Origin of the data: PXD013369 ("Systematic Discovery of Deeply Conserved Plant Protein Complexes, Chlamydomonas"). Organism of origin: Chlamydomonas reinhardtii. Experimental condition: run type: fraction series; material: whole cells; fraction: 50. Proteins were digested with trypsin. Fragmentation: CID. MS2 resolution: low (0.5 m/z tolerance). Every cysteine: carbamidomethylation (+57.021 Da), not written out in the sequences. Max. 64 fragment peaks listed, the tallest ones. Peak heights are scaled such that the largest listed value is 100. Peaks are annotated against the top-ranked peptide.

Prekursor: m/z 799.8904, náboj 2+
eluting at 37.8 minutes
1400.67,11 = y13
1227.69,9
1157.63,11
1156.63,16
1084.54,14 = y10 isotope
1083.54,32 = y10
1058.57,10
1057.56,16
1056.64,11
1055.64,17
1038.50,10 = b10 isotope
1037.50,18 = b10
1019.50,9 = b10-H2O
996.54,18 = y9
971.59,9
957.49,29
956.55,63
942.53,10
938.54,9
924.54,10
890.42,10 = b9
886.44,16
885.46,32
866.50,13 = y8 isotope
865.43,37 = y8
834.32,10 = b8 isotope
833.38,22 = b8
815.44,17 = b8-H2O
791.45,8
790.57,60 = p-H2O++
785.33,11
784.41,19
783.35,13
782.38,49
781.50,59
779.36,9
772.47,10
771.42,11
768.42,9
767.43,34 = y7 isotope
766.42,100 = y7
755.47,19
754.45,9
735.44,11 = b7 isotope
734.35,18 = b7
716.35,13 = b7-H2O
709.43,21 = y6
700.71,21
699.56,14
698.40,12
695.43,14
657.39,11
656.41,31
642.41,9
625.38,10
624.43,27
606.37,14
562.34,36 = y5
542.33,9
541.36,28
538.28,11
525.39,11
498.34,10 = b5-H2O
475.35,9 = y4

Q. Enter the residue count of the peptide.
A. 15 residues in total.

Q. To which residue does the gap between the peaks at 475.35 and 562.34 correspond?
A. The distance between the peaks is 86.99, which fits the residue mass of serine (S), 87.03.

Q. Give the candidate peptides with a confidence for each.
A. VVTSESMVGFSEQAK
Match confidence: 0.99
Also possible: none

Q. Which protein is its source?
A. Vesicle-fusing ATPase (CHLRE_10g461250v5, A8I175), residues 546 to 560.

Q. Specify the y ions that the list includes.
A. y4, y5, y6, y7, y8, y9, y10 and y13.

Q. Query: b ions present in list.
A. b7, b8, b9 and b10.